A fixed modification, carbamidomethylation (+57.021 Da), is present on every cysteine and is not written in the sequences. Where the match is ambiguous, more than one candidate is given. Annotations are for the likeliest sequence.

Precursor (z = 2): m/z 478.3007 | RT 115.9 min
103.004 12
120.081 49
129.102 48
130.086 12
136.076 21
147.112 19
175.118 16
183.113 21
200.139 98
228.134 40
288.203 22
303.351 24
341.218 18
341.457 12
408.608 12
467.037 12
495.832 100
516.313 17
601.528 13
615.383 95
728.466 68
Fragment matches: 200.139 is a2; 615.383 is y5; 728.466 is y6; 228.134 is b2; 288.203 is y2; 341.218 is b3; 516.313 is y4; 175.118 is y1
Best candidate: NLIVVELR
Match confidence: very strong, 99%
Mods: none; Matched intensity: 51%; Cleavages seen: 5 of 7; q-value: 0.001; Precursor neutral mass: 954.587 Da; Order not fixed by the main ion series: N1-L2, V5-E6

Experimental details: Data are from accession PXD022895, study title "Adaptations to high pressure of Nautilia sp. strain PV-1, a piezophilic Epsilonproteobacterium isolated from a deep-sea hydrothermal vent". Origin (species): Nautilia sp. PV-1. Protease for the digest: trypsin. The experiment used Q Exactive HF as its mass spectrometer.